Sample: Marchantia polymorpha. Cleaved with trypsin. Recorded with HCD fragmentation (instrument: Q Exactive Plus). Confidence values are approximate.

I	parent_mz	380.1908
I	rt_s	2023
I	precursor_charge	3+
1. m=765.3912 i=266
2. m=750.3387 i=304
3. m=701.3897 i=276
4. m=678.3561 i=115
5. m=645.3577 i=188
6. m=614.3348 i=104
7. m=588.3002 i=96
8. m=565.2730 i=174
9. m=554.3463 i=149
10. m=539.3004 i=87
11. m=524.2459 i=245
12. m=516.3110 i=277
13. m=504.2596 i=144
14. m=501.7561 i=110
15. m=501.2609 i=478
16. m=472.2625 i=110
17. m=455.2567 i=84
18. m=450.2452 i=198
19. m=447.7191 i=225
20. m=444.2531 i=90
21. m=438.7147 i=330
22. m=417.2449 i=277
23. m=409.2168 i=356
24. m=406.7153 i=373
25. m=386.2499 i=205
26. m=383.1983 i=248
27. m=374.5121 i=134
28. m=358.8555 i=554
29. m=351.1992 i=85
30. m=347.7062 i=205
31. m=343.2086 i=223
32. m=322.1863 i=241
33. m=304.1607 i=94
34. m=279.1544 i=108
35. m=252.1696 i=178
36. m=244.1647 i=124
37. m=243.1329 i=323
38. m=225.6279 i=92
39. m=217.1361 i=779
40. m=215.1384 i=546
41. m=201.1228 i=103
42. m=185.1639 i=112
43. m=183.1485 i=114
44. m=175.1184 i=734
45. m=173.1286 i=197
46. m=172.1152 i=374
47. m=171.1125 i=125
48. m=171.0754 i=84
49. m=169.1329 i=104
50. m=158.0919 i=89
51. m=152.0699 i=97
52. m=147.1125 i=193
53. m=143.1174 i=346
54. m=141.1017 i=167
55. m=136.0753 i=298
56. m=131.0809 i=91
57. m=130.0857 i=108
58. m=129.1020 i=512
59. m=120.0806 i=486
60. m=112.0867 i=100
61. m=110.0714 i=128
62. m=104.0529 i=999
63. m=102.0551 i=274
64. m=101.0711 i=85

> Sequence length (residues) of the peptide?
9 amino acid residues.

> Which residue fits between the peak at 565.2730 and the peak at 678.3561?
That is a gap of 113.0831, so it matches leucine or isoleucine (L/I) (residue mass 113.0841).

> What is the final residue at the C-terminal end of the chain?
Lysine (K)

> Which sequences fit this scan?
- MLESLDM(ox)RK (very high, 99%)

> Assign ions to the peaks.
- 104.05: immonium M
- 217.14: a(2)
- 358.86: precursor-CH4SO^3
- 129.10: y(1)-H2O
- 438.71: y(7)-H2O^2
- 701.39: y(6)-CH4SO
- 102.06: immonium E
- 765.39: y(6)
- 383.20: y(6)^2
- 447.72: y(7)^2
- 386.25: y(3)-CH4SO
- 450.25: y(3)
- 147.11: y(1)
- 565.27: y(4)
- 504.26: y(8)^2
- 374.51: precursor-NH3^3
- 678.36: y(5)
- 472.26: y(8)-CH4SO^2
- 130.09: y(1)-NH3
- 112.09: immonium R-NH3
- 225.63: y(3)^2
- 351.20: y(6)-CH4SO^2

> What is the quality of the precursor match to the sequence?
Error -1.4 ppm vs. calculated m/z 380.1913.

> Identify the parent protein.
RNA helicase (AXG93_1913s1220, A0A176WIH9), residues 204 to 212; the same sequence is also encoded elsewhere (other genes: 1).

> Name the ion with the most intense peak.
m/z 104.0529 = immonium M; the immonium ion of methionine.

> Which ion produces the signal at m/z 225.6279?
Ion y(3)^2 is the peak at m/z 225.6279: the last 3 residues (MRK), charge 2+.